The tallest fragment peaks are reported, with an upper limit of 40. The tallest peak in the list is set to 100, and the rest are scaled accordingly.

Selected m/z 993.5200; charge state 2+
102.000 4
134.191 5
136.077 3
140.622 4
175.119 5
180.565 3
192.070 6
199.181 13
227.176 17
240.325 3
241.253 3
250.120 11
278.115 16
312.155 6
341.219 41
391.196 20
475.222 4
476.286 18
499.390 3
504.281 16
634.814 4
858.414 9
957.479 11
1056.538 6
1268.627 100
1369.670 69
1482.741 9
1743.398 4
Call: LLNYITPDVVHVMMQGR
Certainty: 0.99
Chemical formula: C88H144N24O24S2
Calculated mass: 1985.0227 Da
Mass error: +1.4 ppm
Bond coverage: 9 of 16
Protein: Vegetative protein 296 (sufC, P80866)
Neutral mass: 1985.025 Da
Residues the ladder does not order: P7-D8, H11-G16
Labelled peaks:
m/z 175.119: y1+
m/z 858.414: y7+
m/z 957.479: y8+
m/z 1056.538: y9+
m/z 1268.627: y11+
m/z 634.814: y11++
m/z 1369.670: y12+
m/z 1482.741: y13+
m/z 227.176: b2+
m/z 341.219: b3+
m/z 504.281: b4+
m/z 199.181: a2+
m/z 476.286: a4+
m/z 250.120: internal NY-CO
m/z 278.115: internal NY
m/z 312.155: internal PDV
m/z 391.196: internal LNY
m/z 136.077: Y immonium

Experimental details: The sample comes from Bacillus subtilis subsp. subtilis str. 168. Sample details: strain: 168. The proteins were cleaved with trypsin. Tandem mass spectra were obtained on Q Exactive.